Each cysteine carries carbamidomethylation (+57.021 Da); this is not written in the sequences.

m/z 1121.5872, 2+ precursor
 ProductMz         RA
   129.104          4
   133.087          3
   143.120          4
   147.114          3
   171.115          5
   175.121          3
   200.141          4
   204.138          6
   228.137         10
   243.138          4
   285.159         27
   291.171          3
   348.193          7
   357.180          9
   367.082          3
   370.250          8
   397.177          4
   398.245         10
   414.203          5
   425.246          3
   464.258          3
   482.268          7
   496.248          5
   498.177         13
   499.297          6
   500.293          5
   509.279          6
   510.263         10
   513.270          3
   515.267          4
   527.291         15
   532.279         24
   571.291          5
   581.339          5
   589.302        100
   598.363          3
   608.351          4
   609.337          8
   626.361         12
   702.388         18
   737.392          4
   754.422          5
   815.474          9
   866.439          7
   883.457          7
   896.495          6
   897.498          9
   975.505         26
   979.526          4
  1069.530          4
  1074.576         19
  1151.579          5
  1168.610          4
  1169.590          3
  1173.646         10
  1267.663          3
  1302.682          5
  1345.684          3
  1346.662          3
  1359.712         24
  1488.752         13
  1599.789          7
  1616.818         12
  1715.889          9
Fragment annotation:
147.114 y1
204.138 y2
291.171 y3
348.193 y4
532.279 y6
589.302 y7
702.388 y8
815.474 y9
975.505 y10
1074.576 y11
1173.646 y12
1302.682 y13
1359.712 y14
1488.752 y15
1616.818 y16
1715.889 y17
171.115 b2
285.159 b3
398.245 b4
527.291 b5
626.361 b6
754.422 b7
883.457 b8
1069.530 b10
1168.610 b11
1267.663 b12
129.104 y1-H2O
571.291 y7-H2O
1599.789 y16-NH3
509.279 b5-H2O
510.263 b5-NH3
608.351 b6-H2O
609.337 b6-NH3
737.392 b7-NH3
866.439 b8-NH3
1151.579 b11-NH3
143.120 a2
370.250 a4
499.297 a5
598.363 a6
200.141 int LN-CO
228.137 int LN
243.138 int LE
357.180 int NLE
414.203 int VQEG
Possible sequences:
  GLNLEVQEGEVVCLIGPSGSGK 99%
Chemical formula: C95H160N26O34S
Mass error: +12.8 ppm
Bonds covered: 19 of 21
Protein match: Amino acid ABC transporter ATP-binding protein (RAK27_02835, A0AAW9JVS6)
Residues: 21-42
Species: Carnobacterium maltaromaticum

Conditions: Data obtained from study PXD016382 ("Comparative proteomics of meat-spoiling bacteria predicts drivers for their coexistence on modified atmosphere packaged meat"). Protease used: trypsin. Note that the data were acquired on Q Exactive HF-X with HCD fragmentation.